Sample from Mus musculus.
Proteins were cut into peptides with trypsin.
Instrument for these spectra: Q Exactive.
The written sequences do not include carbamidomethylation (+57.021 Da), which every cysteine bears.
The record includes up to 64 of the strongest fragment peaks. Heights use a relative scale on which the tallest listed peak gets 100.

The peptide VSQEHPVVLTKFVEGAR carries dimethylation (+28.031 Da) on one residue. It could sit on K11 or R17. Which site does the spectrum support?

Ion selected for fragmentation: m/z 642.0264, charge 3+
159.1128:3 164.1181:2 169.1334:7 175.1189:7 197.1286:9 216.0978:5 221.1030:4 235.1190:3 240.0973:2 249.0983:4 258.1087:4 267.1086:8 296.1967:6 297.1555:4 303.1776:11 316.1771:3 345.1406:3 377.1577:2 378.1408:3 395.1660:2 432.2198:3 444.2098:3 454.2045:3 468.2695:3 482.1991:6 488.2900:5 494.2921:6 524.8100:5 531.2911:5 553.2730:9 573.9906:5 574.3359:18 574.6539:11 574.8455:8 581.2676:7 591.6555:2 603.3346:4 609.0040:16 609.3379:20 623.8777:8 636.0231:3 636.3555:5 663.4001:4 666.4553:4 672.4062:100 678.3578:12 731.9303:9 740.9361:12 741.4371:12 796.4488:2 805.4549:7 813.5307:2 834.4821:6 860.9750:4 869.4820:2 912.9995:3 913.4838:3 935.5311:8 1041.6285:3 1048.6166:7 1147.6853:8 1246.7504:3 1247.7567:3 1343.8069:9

With the modification on K11 there is a fit to y1 at 175.1189, y3 at 303.1776 and y6 at 678.3578; with it on R17 there is not. K11 carries the modification: VSQEHPVVLTK[Dimethyl]FVEGAR.

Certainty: probable, 90%
Annotation:
m/z 159.1128: a2
m/z 169.1334: int PV-CO
m/z 175.1189: y1
m/z 197.1286: int PV
m/z 216.0978: int SQ
m/z 235.1190: int HP
m/z 240.0973: int QE-H2O
m/z 249.0983: int EH-H2O
m/z 258.1087: int QE
m/z 267.1086: int EH
m/z 296.1967: int PVV
m/z 297.1555: b3-H2O
m/z 303.1776: y3
m/z 345.1406: int SQE
m/z 377.1577: int QEH-H2O
m/z 395.1660: int QEH
m/z 432.2198: y4
m/z 444.2098: b4
m/z 468.2695: y8^2+
m/z 482.1991: int SQEH
m/z 524.8100: y9^2+
m/z 531.2911: y5
m/z 553.2730: a5
m/z 581.2676: b5
m/z 609.0040: y16^3+
m/z 609.3379: y16^3+ isotope
m/z 623.8777: y11^2+
m/z 636.0231: prec-H2O^3+
m/z 636.3555: prec-NH3^3+
m/z 663.4001: y12-H2O^2+
m/z 666.4553: int PVVLTK[Dimethyl]
m/z 672.4062: y12^2+
m/z 678.3578: y6
m/z 731.9303: y13-H2O^2+
m/z 740.9361: y13^2+
m/z 741.4371: y13^2+ isotope
m/z 796.4488: y14-H2O^2+
m/z 805.4549: y14^2+
m/z 834.4821: y7
m/z 860.9750: y15-NH3^2+
m/z 869.4820: y15^2+
m/z 912.9995: y16^2+
m/z 935.5311: y8
m/z 1048.6166: y9
m/z 1147.6853: y10
m/z 1246.7504: y11
m/z 1247.7567: y11 isotope
m/z 1343.8069: y12